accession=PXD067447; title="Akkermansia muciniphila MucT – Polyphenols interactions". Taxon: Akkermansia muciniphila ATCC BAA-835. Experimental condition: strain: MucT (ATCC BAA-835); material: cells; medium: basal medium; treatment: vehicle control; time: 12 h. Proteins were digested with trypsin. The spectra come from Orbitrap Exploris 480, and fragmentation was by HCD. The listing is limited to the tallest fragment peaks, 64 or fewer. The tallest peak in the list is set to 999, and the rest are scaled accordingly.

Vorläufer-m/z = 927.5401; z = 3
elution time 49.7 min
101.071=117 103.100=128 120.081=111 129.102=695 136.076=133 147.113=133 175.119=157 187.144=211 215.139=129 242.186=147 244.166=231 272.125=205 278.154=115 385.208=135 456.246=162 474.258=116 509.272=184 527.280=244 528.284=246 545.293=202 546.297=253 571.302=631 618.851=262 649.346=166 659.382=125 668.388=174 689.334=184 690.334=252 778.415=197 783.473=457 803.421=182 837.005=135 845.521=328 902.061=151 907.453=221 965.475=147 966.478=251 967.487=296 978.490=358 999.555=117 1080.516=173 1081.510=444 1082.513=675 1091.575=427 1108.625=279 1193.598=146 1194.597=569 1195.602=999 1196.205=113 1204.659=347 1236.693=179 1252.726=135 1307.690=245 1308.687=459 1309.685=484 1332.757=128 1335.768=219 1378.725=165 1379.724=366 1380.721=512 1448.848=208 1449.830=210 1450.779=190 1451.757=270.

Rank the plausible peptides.
TILGREIPLDQVLKILAEGKSDLMK 99%

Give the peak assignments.
y1-18 129.10 | b7 783.47 | y10 1091.58 | y9 978.49 | y11 1204.66 | b15^2+ 845.52 | b10 1108.63 | b11^2+ 618.85 | y10^2+ 546.30 | y8 907.45 | b12 1335.77 | a2 187.14 | b13 1448.85 | y7 778.42 | b11 1236.69 | b12^2+ 668.39 | int(LDQV) 456.25 | b16^2+ 902.06 | b15-17^2+ 837.01 | y1 147.11 | b2 215.14 | y12 1332.76 | b12-18^2+ 659.38 | y18^2+ 999.56 | immonium Q 101.07 | y2 278.15

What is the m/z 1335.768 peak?
The ion at m/z 1335.768 is b12, corresponding to the first 12 residues (TILGREIPLDQV), charge 1+.